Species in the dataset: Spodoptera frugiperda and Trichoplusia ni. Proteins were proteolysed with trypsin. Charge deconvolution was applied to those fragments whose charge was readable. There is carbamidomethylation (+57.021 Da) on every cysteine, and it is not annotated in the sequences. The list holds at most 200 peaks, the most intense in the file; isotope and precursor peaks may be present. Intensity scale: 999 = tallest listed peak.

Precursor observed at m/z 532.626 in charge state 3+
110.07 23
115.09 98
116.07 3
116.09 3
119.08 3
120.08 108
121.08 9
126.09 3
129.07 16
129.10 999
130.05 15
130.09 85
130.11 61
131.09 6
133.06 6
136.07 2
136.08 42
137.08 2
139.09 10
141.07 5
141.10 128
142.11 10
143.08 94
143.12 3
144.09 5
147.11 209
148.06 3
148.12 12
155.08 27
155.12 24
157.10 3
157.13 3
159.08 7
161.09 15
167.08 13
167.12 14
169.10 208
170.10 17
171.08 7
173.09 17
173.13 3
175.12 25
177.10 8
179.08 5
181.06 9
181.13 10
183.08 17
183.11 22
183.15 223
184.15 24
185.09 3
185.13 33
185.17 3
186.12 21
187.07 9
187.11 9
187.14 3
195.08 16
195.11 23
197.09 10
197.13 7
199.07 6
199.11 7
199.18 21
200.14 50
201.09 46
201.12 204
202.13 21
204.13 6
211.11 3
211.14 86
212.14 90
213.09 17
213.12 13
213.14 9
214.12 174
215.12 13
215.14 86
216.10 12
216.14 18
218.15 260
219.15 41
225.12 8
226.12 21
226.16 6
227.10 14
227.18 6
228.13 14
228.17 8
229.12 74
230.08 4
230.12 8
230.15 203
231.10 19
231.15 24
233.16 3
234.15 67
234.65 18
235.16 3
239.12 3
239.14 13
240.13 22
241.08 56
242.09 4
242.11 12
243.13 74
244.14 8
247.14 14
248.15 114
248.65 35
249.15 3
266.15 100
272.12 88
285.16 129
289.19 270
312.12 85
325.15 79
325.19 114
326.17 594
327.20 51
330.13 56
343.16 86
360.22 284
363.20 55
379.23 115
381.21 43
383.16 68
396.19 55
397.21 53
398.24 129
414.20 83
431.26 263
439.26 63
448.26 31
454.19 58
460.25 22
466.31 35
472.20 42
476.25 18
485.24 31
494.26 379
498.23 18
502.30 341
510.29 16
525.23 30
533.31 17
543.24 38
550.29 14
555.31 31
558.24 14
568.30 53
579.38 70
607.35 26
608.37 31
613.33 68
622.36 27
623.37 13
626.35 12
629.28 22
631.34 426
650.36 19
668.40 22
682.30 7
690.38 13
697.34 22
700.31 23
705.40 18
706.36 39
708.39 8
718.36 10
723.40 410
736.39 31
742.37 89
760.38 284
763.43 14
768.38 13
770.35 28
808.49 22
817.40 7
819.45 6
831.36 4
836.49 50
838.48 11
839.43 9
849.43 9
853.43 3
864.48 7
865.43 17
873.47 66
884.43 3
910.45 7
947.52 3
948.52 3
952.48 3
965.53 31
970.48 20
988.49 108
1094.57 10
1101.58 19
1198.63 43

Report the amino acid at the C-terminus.
Residue: lysine (K).

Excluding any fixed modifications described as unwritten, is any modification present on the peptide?
The answer is no.

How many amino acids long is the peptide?
A total of 16 residues.

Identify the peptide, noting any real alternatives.
* TKPAPIDLEEAAAAAK: very strong

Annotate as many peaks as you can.
mz,ion
115.09,internal-AA-CO
116.09,internal-AA-CO+i
129.10,y1-H2O
130.09,y1-NH3
130.11,y1-H2O+i
131.09,y1-NH3+i
141.10,internal-PA-CO
142.11,internal-PA-CO+i
143.08,internal-AA
144.09,internal-AA+i
147.11,y1
148.12,y1+i
169.10,internal-PA
170.10,internal-PA+i
173.09,internal-EA-CO
183.08,internal-EA-H2O
183.15,internal-PI-CO
184.15,internal-PI-CO+i
200.14,y2-H2O
201.09,internal-EA
201.12,y2-NH3
202.13,y2-NH3+i
211.14,internal-PI
212.14,b2-H2O
213.12,b2-NH3
213.14,b2-H2O+i
214.12,internal-AAA
215.12,internal-AAA+i
215.14,internal-LE-CO
216.14,y5^2
218.15,y2
219.15,y2+i
225.12,internal-LE-H2O
226.16,internal-KP
229.12,internal-ID
230.15,b2
231.15,b2+i
239.14,b5-H2O^2
243.13,internal-LE
244.14,internal-LE+i
248.15,b5^2
248.65,b5^2+i
249.15,b5^2+2i
266.15,internal-PAP
272.12,internal-EAA
285.16,internal-AAAA
289.19,y3
312.12,internal-EEA-H2O
326.17,internal-PID
327.20,b3
330.13,internal-EEA
343.16,internal-EAAA
360.22,y4
379.23,internal-PAPI
381.21,b4-NH3
397.21,internal-APID
398.24,b4
431.26,y5
439.26,internal-PIDL
494.26,internal-PAPID
502.30,y6
568.30,internal-PIDLE
608.37,b6
613.33,y7-H2O
631.34,y7
697.34,internal-PIDLEE
705.40,b7-H2O
723.40,b7
742.37,y8-H2O
760.38,y8
808.49,a8
836.49,b8
873.47,y9
947.52,b9-H2O
948.52,b9-H2O+i
965.53,b9
970.48,y10-H2O
988.49,y10
1094.57,b10
1101.58,y11
1198.63,y12